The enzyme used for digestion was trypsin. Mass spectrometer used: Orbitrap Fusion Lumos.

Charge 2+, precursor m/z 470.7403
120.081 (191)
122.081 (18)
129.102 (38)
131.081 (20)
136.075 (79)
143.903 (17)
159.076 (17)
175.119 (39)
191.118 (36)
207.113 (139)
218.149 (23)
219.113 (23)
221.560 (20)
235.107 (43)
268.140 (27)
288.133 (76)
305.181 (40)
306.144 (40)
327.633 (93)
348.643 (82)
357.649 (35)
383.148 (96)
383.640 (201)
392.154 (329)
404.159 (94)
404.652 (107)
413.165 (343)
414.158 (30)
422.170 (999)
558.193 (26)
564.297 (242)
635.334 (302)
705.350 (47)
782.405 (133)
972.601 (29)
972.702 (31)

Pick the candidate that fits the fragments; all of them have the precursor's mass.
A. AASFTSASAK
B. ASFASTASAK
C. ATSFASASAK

(B)
Matching b and y ions: 3 for A, 7 for B and 2 for C.

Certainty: 99%
Ions assigned:
120.081 → immonium F
129.102 → y1-H2O
131.081 → a2
159.076 → b2
218.149 → y2
288.133 → b3-H2O
305.181 → y3
306.144 → b3
564.297 → y6
635.334 → y7
782.405 → y8